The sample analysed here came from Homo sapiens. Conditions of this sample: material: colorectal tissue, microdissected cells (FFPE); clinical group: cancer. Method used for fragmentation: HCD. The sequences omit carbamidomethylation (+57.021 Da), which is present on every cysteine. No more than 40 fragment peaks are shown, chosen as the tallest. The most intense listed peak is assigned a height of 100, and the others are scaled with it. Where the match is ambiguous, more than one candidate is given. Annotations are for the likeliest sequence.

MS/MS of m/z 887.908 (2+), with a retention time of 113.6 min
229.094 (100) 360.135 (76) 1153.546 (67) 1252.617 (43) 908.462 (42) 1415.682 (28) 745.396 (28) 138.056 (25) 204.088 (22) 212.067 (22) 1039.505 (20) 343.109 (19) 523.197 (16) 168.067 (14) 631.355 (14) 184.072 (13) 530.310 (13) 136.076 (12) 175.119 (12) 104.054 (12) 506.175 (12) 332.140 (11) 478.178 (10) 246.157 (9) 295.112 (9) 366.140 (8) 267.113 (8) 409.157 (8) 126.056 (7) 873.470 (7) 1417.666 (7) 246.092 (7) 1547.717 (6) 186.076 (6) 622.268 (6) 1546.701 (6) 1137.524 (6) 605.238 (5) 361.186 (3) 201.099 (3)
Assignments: [(104.054, "immonium M"), (136.076, "immonium Y"), (175.119, "y1"), (201.099, "a2"), (212.067, "b2-NH3"), (229.094, "b2"), (246.092, "internal-NM"), (246.157, "y2"), (295.112, "internal-MY"), (332.140, "a3"), (343.109, "b3-NH3"), (360.135, "b3"), (409.157, "internal-NMY"), (506.175, "b4-NH3"), (523.197, "b4"), (530.310, "y5"), (605.238, "b5-NH3"), (622.268, "b5"), (631.355, "y6"), (745.396, "y7"), (908.462, "y8"), (1039.505, "y9"), (1153.546, "y10"), (1252.617, "y11"), (1415.682, "y12")]
Leading candidate: NNMYVNMYNTGNIAR (99%)
Chemical formula: C74H115N23O24S2
Theoretical neutral mass: 1773.7927 Da
Explained intensity: 80%
Backbone bonds with an ion: 11 of 14
From protein: Olfactomedin-4 (OLFM4, Q6UX06)
Residues: 336-350
Protein's organism: Homo sapiens
Order not shown by the fragments: G11-I13